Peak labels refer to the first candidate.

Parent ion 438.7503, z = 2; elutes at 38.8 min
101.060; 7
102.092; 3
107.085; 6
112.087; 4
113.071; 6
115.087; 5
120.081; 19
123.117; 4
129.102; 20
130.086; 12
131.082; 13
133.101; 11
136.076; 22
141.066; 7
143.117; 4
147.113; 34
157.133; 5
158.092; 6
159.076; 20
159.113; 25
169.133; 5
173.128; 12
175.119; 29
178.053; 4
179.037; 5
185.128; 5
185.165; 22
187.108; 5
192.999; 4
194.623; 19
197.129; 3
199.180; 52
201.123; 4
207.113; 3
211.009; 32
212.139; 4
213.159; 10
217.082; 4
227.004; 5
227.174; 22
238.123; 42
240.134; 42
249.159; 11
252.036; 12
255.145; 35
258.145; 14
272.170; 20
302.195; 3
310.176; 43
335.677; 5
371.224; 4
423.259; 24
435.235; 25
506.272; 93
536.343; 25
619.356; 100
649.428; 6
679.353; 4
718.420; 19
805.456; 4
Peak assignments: 175.119 [y1 +R], 272.170 [y2 +P], 435.235 [y3 +Y], 506.272 [y4 +A], 619.356 [y5 +L], 718.420 [y6 +V], 805.456 [y7 +S], 159.076 [b2 +AS], 258.145 [b3 +V], 371.224 [b4 +L], 158.092 [y1-NH3], 255.145 [y2-NH3], 141.066 [b2-H2O], 240.134 [b3-H2O], 131.082 [a2], 157.133 [int LA-CO], 159.113 [int SV-CO], 185.128 [int LA], 185.165 [int VL-CO], 187.108 [int SV], 213.159 [int VL], 112.087 [imm R-NH3], 136.076 [imm Y]
Sequence: ASVLAYPR
Confidence in the match: secure, 99%
Mods: none
Elemental formula: C40H65N11O11
Precursor neutral mass: 875.486 Da

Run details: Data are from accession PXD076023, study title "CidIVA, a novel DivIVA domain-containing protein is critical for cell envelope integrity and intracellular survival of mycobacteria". Sample conditions: organism: Mycobacterium smegmatis; material: cell lysate immunoprecipitate; treatment: anti-FLAG pull-down; time: 12 h growth. Digestion of the proteins employed trypsin. MS instrument: orbitrap | fragmentation: HCD.